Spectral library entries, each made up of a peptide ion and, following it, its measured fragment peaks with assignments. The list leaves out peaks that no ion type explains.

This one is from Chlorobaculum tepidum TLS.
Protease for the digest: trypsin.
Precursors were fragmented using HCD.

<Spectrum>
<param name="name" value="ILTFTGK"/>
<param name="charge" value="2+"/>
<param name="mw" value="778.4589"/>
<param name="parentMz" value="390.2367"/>
<mz>186.124 187.108 187.144 197.129 199.181 204.135 215.139 221.129 227.176 231.113 249.124 287.172 288.135 305.182 306.145 332.161 344.197 350.172 362.208 407.193 434.240 452.251 463.255 535.288 553.299 648.372 666.383</mz>
<rel_int>12 3 4 3 75 60 7 39 14 5 29 11 5 100 3 5 8 6 1 3 7 30 2 9 69 16 35</rel_int>
<annotation>"y2-H2O" "y2-NH3" "internal-LT-CO" "internal-LT-H2O" "a2" "y2" "internal-LT" "internal-TF-CO" "b2" "internal-TF-H2O" "internal-TF" "y3-H2O" "internal-FTG-H2O" "y3" "internal-FTG" "internal-TFT-H2O" "internal-LTF-H2O" "internal-TFT" "internal-LTF" "internal-TFTG" "y4-H2O" "y4" "internal-LTFT" "y5-H2O" "y5" "y6-H2O" "y6"</annotation>
</Spectrum>
Probability: 99%